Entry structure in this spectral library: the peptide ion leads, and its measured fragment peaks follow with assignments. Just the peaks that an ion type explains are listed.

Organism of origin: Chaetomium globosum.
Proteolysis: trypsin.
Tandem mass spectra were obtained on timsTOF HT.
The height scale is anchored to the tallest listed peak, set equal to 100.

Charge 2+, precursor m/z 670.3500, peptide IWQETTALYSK
234.146 9 y2
272.176 58 a2
300.171 43 b2
387.225 4 int TTAL
397.207 36 y3
428.228 32 b3
444.189 9 int WQE
510.295 23 y4
511.761 23 y9-18^2
520.769 12 y9^2
529.276 4 a4
557.275 4 b4
581.330 29 y5
604.800 4 y10-18^2
605.292 33 y10-17^2
613.808 24 y10^2
661.343 7 prec-18^2
682.379 28 y6
759.374 4 b6
765.418 4 y7-18
783.427 48 y7
830.409 5 b7
894.460 9 y8-18
912.467 79 y8
1022.515 11 y9-18
1023.503 37 y9-17
1040.526 100 y9
1226.614 7 y10
1227.610 8 y10 iso1
P(correct): 99%

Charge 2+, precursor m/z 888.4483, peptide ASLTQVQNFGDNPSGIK
230.112 10 int TQ
254.150 20 b3-18
272.160 10 b3
317.217 10 y3
345.214 8 a4
355.196 17 b4-18
373.208 31 b4
404.248 8 y4
442.267 10 int LTQV
457.243 9 int TQVQ
483.257 38 b5-18
501.267 45 b5
501.303 71 y5
572.338 23 a6
582.324 61 b6-18
600.335 79 b6
615.346 40 y6
693.343 13 y13-18^2
702.359 12 y13^2
710.383 14 b7-18
711.365 10 b7-17
728.393 32 b7
730.376 25 y7
744.361 8 y14-17^2
752.874 22 y14^2
787.397 100 y8
800.901 7 y15-17^2
809.416 7 y15^2
809.918 8 y15^2 iso1
825.414 7 b8-17
842.434 26 b8
879.449 12 prec-18^2
879.942 58 prec-17^2
934.467 48 y9
989.501 24 b9
1048.507 53 y10
1158.554 8 y11-18
1159.548 10 y11-17
1161.554 8 b11
1176.564 71 y11
1258.607 7 y12-17
1275.638 30 y12
1403.708 8 y13
P(correct): 99%

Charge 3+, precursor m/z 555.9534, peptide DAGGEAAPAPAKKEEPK
244.163 6 y2
301.116 16 b4
355.194 8 y3-18
430.161 11 b5
463.768 31 y8^2
483.182 10 b6-18
547.816 23 y10^2
548.315 28 y10^2 iso1
549.953 9 prec-18^3
554.225 6 b7-18
574.330 7 y11-18^2
583.335 61 y11^2
618.854 49 y12^2
630.351 8 y5
683.367 22 y13^2
702.842 8 b15-18^2
711.880 16 y14^2
712.384 18 y14^2 iso1
712.888 20 y14^2 iso2
740.394 100 y15^2
751.861 6 b16-17^2
926.535 18 y8
1094.629 13 y10
P(correct): 99%

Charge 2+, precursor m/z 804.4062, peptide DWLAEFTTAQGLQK
302.111 53 b2
415.197 100 b3
445.275 33 y4
486.239 46 b4
556.314 14 y5-17
573.332 42 y5
597.316 13 y11^2
615.281 14 b5
644.368 24 y6
653.847 14 y12^2
727.413 16 y7-18
745.427 29 y7
795.401 13 prec-18^2
846.472 64 y8
993.537 40 y9
994.537 48 y9 iso1
1122.558 17 y10
1193.612 27 y11
1306.713 22 y12
P(correct): 99%

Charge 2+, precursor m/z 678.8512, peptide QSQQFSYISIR
257.124 5 int QQ
326.148 13 b3-18
327.131 24 b3-17
344.156 34 b3
375.234 65 y3
455.191 13 b4-17
488.319 40 y4
507.275 14 y8^2
562.299 8 y9-18^2
602.250 10 b5-17
651.383 47 y5
669.844 100 prec-18^2
688.300 8 b6-18
738.414 80 y6
885.489 59 y7
996.519 6 y8-17
1013.541 29 y8
1051.487 6 b9-18
1141.592 7 y9
P(correct): 99%